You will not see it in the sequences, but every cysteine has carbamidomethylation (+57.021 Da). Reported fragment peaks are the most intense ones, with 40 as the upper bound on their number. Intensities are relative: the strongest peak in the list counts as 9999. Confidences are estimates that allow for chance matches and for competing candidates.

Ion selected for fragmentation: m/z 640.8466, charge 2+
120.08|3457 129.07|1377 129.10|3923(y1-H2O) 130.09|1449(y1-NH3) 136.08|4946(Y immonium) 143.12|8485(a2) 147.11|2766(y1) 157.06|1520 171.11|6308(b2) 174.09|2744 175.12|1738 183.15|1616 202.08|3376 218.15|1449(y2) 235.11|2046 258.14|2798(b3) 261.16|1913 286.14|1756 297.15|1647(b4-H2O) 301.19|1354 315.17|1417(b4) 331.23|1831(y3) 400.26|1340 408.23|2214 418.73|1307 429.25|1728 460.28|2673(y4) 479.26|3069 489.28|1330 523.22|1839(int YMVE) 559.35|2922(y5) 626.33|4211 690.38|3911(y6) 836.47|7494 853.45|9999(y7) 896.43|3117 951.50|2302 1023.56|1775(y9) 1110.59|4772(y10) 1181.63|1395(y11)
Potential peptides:
  VASGIYMVEIAK (99%)
Modified residues: none
Intensity explained: 57%
Cleavages seen: 11 of 11
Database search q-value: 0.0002
From protein: Putative immunoreactive 84kD antigen PG93 (PBR_0077, D8DXP4)
Location: 646-657
Organism: Segatella baroniae
Order not shown by the fragments: none
Likely co-fragmented peptide: NSEDPIFAFNK (2+, m/z 641.31): 202.08 b2, 261.16 y2, 408.23 y3, 479.26 y4, 626.33 y5, 836.47 y7, 951.50 y8

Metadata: Sample organism: Segatella baroniae B14. Sample conditions: strain: B14; material: cells; medium: M2-B. Proteolysis was carried out with trypsin. Instrument used: Q Exactive HF. Fragmentation used: HCD.